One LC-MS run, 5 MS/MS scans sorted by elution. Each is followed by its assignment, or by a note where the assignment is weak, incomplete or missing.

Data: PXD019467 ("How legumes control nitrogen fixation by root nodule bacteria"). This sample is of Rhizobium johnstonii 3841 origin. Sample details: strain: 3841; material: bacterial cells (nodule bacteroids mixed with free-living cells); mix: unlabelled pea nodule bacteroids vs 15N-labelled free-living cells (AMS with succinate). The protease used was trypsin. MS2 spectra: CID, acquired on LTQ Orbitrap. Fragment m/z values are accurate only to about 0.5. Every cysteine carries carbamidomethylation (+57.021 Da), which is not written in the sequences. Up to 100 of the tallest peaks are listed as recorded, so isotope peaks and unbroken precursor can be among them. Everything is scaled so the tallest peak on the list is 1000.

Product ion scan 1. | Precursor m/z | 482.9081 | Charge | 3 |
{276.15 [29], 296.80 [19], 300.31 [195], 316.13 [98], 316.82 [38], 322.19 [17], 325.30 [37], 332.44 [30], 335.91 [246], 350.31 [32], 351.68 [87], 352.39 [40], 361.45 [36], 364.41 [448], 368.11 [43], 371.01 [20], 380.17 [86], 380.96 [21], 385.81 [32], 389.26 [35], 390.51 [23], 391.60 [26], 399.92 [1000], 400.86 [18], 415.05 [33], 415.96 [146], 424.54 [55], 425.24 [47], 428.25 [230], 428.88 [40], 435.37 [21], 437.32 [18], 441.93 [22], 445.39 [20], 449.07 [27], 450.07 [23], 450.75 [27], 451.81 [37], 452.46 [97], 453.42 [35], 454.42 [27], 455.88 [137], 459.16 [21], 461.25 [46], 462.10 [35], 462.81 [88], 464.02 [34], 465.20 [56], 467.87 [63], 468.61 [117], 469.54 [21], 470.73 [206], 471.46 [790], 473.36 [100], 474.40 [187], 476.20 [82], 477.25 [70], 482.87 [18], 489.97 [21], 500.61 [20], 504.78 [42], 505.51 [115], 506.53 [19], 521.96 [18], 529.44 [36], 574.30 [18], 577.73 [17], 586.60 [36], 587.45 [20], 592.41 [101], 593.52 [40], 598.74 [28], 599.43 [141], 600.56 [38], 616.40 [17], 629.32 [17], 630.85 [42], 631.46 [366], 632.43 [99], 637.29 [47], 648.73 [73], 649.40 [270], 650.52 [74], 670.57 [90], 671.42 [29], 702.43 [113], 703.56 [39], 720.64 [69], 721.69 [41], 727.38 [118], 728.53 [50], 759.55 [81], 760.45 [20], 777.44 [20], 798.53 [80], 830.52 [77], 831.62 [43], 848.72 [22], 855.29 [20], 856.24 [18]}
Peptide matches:
1) RVPVM(ox)AGAGSN(deam)NTR - likely
2) RVPVM(ox)AGAGSNN(deam)TR - unlikely
Matched peaks (first sequence): 300.31 -> b5++ | 335.91 -> b6++ | 364.41 -> b7++ | 399.92 -> b8++ | 415.96 -> y9-H2O++ | 428.25 -> b9++ | 452.46 -> b4 | 453.42 -> b4 M+1 | 505.51 -> y4 | 506.53 -> y4 M+1 | 592.41 -> y5 | 593.52 -> y5 M+1 | 599.43 -> b5 | 600.56 -> b5 M+1 | 649.40 -> y6 | 650.52 -> y6 M+1 | 670.57 -> b6 | 671.42 -> b6 M+1 | 702.43 -> y7-H2O | 703.56 -> y7-H2O M+1 | 727.38 -> b7 | 728.53 -> b7 M+1 | 777.44 -> y8 | 798.53 -> b8

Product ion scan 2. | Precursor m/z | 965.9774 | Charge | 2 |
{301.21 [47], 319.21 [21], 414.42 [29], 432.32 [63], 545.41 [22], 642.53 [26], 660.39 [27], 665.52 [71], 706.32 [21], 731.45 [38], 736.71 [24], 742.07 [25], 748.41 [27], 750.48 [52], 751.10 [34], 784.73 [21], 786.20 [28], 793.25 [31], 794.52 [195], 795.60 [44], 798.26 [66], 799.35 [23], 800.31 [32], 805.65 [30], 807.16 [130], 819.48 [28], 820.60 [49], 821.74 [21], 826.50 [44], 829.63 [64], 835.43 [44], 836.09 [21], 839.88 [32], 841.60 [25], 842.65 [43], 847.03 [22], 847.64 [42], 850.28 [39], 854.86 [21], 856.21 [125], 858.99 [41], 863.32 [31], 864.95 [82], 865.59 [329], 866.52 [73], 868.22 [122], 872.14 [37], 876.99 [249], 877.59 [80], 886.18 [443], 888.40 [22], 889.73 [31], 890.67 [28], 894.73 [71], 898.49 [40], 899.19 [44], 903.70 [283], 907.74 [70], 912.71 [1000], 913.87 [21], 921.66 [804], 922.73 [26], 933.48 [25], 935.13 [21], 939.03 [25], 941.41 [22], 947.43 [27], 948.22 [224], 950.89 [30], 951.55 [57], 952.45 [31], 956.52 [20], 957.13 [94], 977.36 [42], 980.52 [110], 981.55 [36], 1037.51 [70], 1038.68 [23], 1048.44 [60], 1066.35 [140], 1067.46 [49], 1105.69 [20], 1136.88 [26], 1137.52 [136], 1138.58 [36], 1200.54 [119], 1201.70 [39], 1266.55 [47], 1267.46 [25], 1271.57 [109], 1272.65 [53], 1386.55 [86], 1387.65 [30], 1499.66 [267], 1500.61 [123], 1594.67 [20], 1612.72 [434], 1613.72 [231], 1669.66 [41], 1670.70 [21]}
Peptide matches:
1) TLAHELEAN(deam)GYADIIGTAA - confident
Order taken from the database: T1-L6, G16-T17
Matched peaks: 301.21 -> y4-H2O | 319.21 -> y4 | 432.32 -> y5 | 545.41 -> y6 | 660.39 -> y7 | 731.45 -> y8 | 794.52 -> b7 | 795.60 -> b7 M+1 | 807.16 -> b15++ | 865.59 -> b8 | 866.52 -> b8 M+1 | 876.99 -> b17-H2O++ | 886.18 -> b17++ | 921.66 -> b18++ | 933.48 -> y10-H2O | 951.55 -> y10 | 957.13 -> prec-H2O++ | 980.52 -> b9 | 981.55 -> b9 M+1 | 1037.51 -> b10 | 1038.68 -> b10 M+1 | 1048.44 -> y11-H2O | 1066.35 -> y11 | 1067.46 -> y11 M+1 | 1137.52 -> y12 | 1138.58 -> y12 M+1 | 1200.54 -> b11 | 1201.70 -> b11 M+1 | 1266.55 -> y13 | 1267.46 -> y13 M+1 | 1271.57 -> b12 | 1272.65 -> b12 M+1 | 1386.55 -> b13 | 1387.65 -> b13 M+1 | 1499.66 -> b14 | 1500.61 -> b14 M+1 | 1594.67 -> b15-H2O | 1612.72 -> b15 | 1613.72 -> b15 M+1

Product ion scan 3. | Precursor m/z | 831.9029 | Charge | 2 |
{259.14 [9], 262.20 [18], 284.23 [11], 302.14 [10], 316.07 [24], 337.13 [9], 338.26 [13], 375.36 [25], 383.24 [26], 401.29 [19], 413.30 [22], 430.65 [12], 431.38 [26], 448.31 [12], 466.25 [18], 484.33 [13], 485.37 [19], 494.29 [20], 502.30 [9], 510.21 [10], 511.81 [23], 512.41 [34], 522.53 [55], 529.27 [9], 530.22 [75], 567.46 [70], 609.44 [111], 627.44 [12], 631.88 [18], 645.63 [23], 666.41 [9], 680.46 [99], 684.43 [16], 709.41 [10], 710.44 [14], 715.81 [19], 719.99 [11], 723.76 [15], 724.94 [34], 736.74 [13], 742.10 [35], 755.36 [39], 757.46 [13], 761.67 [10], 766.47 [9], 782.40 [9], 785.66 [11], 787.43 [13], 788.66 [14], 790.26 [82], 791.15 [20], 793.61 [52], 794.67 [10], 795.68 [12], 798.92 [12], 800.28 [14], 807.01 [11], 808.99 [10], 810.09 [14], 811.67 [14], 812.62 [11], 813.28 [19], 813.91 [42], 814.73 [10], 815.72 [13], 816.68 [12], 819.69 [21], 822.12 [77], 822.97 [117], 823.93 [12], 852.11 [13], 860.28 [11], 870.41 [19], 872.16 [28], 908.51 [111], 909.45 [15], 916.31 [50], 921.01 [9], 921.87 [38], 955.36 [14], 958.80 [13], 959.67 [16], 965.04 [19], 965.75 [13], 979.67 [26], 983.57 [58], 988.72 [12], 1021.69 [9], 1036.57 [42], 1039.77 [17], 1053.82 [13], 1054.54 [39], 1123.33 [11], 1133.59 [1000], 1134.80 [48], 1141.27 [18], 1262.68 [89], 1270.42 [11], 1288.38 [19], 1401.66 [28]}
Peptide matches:
1) VN(deam)GEEPGADIASFLSR - probable
Order taken from the database: V1-N2, G3-E4, P6-G7, S15-R16
Matched peaks: 375.36 -> y3 | 383.24 -> b4-H2O | 522.53 -> y4 | 530.22 -> b5 | 567.46 -> y11++ | 609.44 -> y5 | 680.46 -> y6 | 724.94 -> y14++ | 755.36 -> b8 | 793.61 -> y7 | 794.67 -> y7 M+1 | 822.97 -> prec-H2O++ | 908.51 -> y8 | 909.45 -> y8 M+1 | 979.67 -> y9 | 983.57 -> b10 | 1054.54 -> b11 | 1133.59 -> y11 | 1262.68 -> y12 | 1401.66 -> b14

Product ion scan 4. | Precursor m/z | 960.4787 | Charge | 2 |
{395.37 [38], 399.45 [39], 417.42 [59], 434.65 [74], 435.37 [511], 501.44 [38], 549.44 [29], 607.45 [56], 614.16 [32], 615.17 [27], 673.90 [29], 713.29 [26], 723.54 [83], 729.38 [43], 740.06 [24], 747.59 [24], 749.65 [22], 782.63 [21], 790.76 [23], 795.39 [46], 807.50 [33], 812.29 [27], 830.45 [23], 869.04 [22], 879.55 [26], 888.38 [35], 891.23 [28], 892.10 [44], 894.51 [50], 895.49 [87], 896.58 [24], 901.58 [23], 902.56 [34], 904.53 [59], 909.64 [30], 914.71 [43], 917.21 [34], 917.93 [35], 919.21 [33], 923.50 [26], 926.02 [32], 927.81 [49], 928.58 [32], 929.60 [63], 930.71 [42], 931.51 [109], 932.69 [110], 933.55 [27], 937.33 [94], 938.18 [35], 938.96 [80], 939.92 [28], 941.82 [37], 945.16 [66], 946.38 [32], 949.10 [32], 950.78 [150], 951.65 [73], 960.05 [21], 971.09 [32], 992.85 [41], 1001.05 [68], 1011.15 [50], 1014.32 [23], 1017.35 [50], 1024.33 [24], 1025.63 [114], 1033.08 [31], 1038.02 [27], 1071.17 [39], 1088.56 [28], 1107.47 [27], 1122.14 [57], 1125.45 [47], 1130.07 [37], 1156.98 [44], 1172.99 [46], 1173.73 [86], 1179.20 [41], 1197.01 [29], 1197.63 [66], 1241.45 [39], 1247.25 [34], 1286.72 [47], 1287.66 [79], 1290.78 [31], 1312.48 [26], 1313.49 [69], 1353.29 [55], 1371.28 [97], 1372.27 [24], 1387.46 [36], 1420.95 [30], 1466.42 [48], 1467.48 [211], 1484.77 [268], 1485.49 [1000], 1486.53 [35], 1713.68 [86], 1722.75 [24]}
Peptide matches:
1) ECGVDAVVAIGGGSVLDTAK at M+2 - possible
Matched peaks: 614.16 -> b6-H2O | 713.29 -> b7-H2O | 901.58 -> b9 | 904.53 -> y10 | 950.78 -> prec-H2O++ | 1088.56 -> y12 | 1286.72 -> y14 | 1484.77 -> b16

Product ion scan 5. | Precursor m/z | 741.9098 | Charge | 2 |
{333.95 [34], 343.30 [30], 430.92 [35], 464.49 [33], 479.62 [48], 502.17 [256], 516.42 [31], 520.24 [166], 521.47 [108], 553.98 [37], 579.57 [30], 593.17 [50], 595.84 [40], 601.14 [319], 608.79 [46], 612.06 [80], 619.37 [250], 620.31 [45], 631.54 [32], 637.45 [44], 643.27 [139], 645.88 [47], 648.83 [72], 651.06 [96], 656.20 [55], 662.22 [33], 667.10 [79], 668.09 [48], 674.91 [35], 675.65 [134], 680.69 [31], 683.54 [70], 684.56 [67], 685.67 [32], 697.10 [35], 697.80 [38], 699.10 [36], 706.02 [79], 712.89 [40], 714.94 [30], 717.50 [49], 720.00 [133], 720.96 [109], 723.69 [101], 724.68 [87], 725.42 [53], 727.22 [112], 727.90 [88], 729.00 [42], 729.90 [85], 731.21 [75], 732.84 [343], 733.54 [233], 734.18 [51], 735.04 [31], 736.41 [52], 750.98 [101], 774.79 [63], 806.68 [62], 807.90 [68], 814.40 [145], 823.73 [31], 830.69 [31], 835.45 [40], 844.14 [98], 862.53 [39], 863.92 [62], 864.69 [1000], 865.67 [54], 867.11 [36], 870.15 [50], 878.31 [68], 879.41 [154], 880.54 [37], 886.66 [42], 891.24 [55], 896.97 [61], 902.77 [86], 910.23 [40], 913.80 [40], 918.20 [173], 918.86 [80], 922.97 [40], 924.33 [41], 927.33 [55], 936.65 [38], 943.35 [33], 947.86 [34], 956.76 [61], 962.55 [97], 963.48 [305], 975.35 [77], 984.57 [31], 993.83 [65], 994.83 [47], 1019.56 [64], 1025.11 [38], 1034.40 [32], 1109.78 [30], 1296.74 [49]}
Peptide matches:
1) SVDFAVPFVGLFGK - confident
Order taken from the database: S1-V2, D3-A5, P7-V9, L11-K14
Matched peaks: 502.17 -> b5-H2O | 520.24 -> b5 | 601.14 -> b6-H2O | 619.37 -> b6 | 732.84 -> prec-H2O++ | 864.69 -> y8 | 865.67 -> y8 M+1 | 962.55 -> b9 | 963.48 -> y9 | 1019.56 -> b10 | 1296.74 -> y12